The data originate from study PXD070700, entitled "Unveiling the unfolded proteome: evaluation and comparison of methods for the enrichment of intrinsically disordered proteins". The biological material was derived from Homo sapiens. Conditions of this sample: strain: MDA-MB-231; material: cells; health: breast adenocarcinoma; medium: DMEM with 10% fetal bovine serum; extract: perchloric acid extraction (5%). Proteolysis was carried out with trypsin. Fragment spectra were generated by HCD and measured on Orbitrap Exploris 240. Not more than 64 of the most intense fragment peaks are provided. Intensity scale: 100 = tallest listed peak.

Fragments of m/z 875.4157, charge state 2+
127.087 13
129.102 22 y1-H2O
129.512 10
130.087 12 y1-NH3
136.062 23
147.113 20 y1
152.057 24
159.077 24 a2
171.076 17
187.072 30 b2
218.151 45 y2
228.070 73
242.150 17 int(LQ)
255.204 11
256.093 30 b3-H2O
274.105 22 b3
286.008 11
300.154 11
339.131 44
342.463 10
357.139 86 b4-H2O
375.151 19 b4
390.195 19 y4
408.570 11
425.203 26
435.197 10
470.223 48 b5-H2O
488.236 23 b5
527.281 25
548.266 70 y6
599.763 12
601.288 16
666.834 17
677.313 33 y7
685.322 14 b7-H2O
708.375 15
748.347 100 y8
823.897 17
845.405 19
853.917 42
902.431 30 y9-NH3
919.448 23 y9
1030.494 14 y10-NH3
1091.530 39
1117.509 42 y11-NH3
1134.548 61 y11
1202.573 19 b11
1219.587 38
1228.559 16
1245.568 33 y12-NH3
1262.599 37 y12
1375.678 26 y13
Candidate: DASTLQSQK(+43.01)AEGTGDAK
Confidence in the match: 0.90
PTMs: carbamylation on K9
Chemical formula: C69H116N22O31
Theoretical neutral mass: 1748.8177 Da
Mass error: -0.5 ppm
Share of listed intensity explained: 63%
Bonds covered: 12 of 16
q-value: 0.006
Protein match: High mobility group nucleosome-binding domain-containing protein 4 (HMGN4, O00479)
Organism: Homo sapiens
Observed mass: 1748.817 Da
Order not fixed by the main ion series: D1-A2, S7-Q8, G12-T13, G14-D15